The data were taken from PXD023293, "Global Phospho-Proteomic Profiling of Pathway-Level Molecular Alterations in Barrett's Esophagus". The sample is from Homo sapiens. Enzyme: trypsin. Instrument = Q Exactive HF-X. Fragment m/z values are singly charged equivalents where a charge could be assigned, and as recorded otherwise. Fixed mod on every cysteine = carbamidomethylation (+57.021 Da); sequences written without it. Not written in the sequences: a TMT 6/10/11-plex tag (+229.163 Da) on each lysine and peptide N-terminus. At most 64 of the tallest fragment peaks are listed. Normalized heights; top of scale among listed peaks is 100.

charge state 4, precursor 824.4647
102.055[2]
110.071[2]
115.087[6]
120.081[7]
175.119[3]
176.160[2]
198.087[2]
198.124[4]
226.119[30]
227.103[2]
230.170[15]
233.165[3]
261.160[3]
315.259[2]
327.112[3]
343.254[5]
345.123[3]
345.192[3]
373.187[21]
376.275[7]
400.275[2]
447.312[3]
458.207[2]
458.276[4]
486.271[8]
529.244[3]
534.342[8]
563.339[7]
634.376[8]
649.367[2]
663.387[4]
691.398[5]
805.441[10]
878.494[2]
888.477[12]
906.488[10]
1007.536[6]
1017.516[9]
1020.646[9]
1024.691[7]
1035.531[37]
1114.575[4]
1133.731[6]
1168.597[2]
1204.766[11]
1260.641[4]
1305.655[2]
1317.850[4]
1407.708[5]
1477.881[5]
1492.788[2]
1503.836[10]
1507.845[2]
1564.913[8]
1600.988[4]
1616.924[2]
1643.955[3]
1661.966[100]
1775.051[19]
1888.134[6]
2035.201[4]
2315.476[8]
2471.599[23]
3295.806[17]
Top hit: LGYAGNTEPQFIIPSCIAIKESAK
Confidence: 99%
Other contenders: -
PTMs: only the fixed ones | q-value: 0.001 | Protein: Actin-related protein 3 (ACTR3, P61158) | Position in protein: 19-42 | Organism: Homo sapiens | Measured neutral mass: 3293.830 Da | Order not shown by the fragments: P9-Q10
What each peak is: 1661.966 -> y11, 1035.531 -> b8, 226.119 -> int(PQ), 373.187 -> int(PQF), 1775.051 -> y12, 230.170 -> intact tag, 888.477 -> b7-H2O, 1204.766 -> y7, 805.441 -> b6, 906.488 -> b7, 1020.646 -> y5, 1017.516 -> b8-H2O, 1564.913 -> y10, 486.271 -> int(PQFI), 634.376 -> b4, 534.342 -> y3, 120.081 -> imm F, 563.339 -> b3, 376.275 -> y1, 1007.536 -> a8, 1133.731 -> y6, 1888.134 -> y13, 691.398 -> b5, 343.254 -> b1, 1407.708 -> b11, 1477.881 -> y9, 2035.201 -> y14, 1114.575 -> b9-H2O, 198.124 -> int(PQ-CO), 1260.641 -> b10, 663.387 -> y4, 1317.850 -> y8, 261.160 -> int(FI), 345.123 -> int(PSC), 233.165 -> int(FI-CO), 447.312 -> y2, 1643.955 -> y11-H2O, 327.112 -> int(PSC-H2O), 529.244 -> int(PSCIA), 102.055 -> imm E, 400.275 -> b2, 878.494 -> a7, 315.259 -> a1, 458.207 -> int(IPSC), 227.103 -> int(EP)